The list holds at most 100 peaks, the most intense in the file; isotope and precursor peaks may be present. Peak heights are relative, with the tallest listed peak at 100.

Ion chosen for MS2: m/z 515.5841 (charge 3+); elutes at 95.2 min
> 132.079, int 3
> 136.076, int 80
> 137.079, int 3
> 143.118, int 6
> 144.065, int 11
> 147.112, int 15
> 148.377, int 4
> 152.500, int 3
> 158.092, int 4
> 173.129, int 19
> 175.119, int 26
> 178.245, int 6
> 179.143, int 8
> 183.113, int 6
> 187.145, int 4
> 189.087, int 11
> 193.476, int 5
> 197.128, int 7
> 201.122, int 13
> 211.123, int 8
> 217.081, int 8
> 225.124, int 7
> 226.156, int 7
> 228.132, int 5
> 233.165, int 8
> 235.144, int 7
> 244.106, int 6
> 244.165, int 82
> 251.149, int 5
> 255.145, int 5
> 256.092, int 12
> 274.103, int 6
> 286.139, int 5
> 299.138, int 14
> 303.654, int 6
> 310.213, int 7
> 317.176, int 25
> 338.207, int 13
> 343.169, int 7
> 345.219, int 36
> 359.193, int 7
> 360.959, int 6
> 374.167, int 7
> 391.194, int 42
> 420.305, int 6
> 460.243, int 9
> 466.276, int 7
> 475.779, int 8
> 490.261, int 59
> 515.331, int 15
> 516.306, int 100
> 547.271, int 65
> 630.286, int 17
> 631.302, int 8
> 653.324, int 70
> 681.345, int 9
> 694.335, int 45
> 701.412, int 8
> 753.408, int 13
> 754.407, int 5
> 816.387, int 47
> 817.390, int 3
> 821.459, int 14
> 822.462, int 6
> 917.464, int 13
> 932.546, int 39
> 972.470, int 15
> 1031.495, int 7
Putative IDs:
* DTGLWGVYYVSER	99%
Modified residues: none
Theoretical neutral mass: 1543.7307 Da
Cleavages seen: 9 of 12
Protein match: Mitochondrial-processing peptidase subunit beta (g.26414, A0A1B6GLP2)
Precursor neutral mass: 1543.730 Da
Residues whose order the peaks leave open: D1-T2, L4-W5, S11-E12
Peak identities: {"136.076": "imm Y", "137.079": "imm Y 13C", "158.092": "y1-NH3", "175.119": "y1", "189.087": "a2", "217.081": "b2", "256.092": "b3-H2O", "274.103": "b3", "374.167": "y3-NH3", "391.194": "y3", "490.261": "y4", "630.286": "b6", "653.324": "y5", "816.387": "y6", "817.390": "y6 13C", "972.470": "y8"}

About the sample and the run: Experimental condition: organism: Cuerna striata; material: spermatostyles (pooled from several males); extract: SDS-PAGE gel slice, in-gel tryptic digest; fraction: gel slice 3. Enzymatic digestion was performed using trypsin. The data come from Orbitrap Fusion Lumos.